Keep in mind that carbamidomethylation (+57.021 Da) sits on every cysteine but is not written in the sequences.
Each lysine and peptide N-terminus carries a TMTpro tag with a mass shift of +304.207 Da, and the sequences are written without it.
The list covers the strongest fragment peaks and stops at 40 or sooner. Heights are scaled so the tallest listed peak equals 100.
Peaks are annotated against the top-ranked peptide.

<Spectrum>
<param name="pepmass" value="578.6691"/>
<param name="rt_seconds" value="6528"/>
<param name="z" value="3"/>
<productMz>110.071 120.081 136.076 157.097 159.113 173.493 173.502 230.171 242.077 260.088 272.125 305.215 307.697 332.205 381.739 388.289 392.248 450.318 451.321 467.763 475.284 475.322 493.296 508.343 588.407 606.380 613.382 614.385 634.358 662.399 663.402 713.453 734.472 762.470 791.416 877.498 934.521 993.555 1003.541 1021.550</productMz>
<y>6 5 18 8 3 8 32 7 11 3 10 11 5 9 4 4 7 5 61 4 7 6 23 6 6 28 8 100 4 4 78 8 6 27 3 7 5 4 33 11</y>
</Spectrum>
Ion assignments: 614.39 y2, 663.40 b4, 451.32 y1, 1003.54 b8-H2O, 606.38 b3, 762.47 b5, 493.30 b2, 136.08 immonium Y, 242.08 internal DGS-H2O, 1021.55 b8, 305.22 cleaved tag, 272.13 internal GVD, 157.10 internal GV, 713.45 y3, 392.25 b1, 877.50 b6, 475.28 b2-H2O, 734.47 a5, 934.52 b7, 307.70 y2(2+), 993.56 a8, 260.09 internal DGS
Possible peptides:
1. STIGVDGSVYK | secure, 99%
Calculated monoisotopic mass: 1732.9856 Da
Precursor error: -0.1 ppm
Matched intensity: 79%
Bond coverage: 10 of 10
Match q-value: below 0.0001
Protein: Hexokinase-2 (Hk2, O08528)
Taxon: Mus musculus
Order not shown by the fragments: none

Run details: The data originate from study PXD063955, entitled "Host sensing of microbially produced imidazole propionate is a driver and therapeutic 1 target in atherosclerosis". The material is from Mus musculus. The proteins were cleaved with trypsin. Mass spectrometer Orbitrap Fusion, fragmentation HCD.